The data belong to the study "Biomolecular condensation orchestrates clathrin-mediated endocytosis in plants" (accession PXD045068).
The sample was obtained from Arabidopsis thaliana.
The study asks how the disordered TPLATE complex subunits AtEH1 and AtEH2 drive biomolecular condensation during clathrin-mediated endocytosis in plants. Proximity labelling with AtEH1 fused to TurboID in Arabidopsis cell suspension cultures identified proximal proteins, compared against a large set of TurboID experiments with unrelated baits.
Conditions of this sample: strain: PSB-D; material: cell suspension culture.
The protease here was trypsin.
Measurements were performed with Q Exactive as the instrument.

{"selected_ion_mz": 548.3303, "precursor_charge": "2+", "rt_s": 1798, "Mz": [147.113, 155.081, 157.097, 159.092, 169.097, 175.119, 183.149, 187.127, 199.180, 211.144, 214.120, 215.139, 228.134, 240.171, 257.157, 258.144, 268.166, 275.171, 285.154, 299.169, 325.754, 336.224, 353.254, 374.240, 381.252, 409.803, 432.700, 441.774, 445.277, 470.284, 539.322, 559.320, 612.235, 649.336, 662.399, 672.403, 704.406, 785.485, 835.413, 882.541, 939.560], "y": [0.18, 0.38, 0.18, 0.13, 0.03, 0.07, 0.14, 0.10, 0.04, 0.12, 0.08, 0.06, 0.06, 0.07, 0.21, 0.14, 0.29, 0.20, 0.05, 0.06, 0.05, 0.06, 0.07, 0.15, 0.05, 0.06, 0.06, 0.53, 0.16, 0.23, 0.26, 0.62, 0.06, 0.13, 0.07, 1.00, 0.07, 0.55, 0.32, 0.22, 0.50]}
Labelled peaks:
672.40 y6
559.32 y5
785.49 y7
441.77 y8++
939.56 y9
155.08 internal GP
268.17 internal GPL
539.32 parent-H2O++
470.28 y9++
882.54 y8
275.17 y2
157.10 b2
147.11 y1
445.28 y4
374.24 y3
183.15 internal PL-CO
258.14 y2-NH3
211.14 internal PL
214.12 b3
704.41 b8-H2O
228.13 internal LN
299.17 internal LNA
285.15 internal NAV
381.25 internal GPLL
Proposed peptide: GVGPLLNAVQK [0.99]
Modifications: none | Formula: C49H86N14O14 | Calculated mass: 1094.6448 Da | Precursor mass error: +1.1 ppm | Share of listed intensity explained: 80% | Bonds covered: 9 of 10 | Precursor neutral mass: 1094.646 Da